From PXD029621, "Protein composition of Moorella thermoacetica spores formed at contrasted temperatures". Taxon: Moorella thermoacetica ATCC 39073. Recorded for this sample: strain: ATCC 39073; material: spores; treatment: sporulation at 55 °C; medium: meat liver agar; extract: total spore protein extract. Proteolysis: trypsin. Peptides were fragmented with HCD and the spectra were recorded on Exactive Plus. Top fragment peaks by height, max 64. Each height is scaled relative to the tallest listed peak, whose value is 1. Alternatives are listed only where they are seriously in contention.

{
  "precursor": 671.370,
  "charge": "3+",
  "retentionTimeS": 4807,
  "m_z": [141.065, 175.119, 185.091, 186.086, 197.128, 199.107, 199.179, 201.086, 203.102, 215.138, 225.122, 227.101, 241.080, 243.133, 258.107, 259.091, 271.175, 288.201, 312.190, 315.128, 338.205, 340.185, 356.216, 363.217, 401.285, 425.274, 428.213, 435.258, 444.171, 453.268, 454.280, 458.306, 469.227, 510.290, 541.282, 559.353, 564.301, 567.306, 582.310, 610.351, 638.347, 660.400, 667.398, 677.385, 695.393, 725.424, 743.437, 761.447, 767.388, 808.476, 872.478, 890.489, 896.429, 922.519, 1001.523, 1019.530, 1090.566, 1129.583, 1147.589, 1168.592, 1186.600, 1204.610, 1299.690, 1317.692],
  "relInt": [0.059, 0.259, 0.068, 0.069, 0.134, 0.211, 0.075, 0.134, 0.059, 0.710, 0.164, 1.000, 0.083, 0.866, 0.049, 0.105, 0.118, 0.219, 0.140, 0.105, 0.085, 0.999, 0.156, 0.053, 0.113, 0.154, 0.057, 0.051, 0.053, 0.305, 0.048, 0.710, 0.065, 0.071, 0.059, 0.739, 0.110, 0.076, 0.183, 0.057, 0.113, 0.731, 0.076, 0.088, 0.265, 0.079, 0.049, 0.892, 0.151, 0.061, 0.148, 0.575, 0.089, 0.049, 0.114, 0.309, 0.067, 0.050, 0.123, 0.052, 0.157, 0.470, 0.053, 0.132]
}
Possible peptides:
#1 ELLPEIIGGAEETTTGILR | 99%
Modifications: none
Theoretical neutral mass: 2011.0837 Da
Explained intensity: 91%
Bond coverage: 17 of 18
Precursor neutral mass: 2011.088 Da
Residues whose order the peaks leave open: E1-L2
Ions assigned:
y1	175.12
int. TT-H2O	185.09
int. GGA	186.09
int. PE-CO	199.11
int. AE	201.09
int. TT	203.10
a2	215.14
b2-H2O	225.12
int. PE	227.10
int. EE-H2O	241.08
b2	243.13
int. GAE	258.11
int. EE	259.09
y2-NH3	271.18
y2	288.20
int. GGAE	315.13
b3-H2O	338.21
int. LPE	340.19
b3	356.22
y3	401.29
a4	425.27
b4-H2O	435.26
b4	453.27
y4	458.31
int. PEIIG	510.29
y5	559.35
b5-H2O	564.30
int. PEIIGG	567.31
b5	582.31
y6	660.40
a6	667.40
b6-H2O	677.39
b6	695.39
y7-H2O	743.44
y7	761.45
b7	808.48
y8-H2O	872.48
y8	890.49
b9	922.52
y9-H2O	1001.52
y9	1019.53
y10	1090.57
y11-H2O	1129.58
y11	1147.59
y12-H2O	1186.60
y12	1204.61
y13-H2O	1299.69
y13	1317.69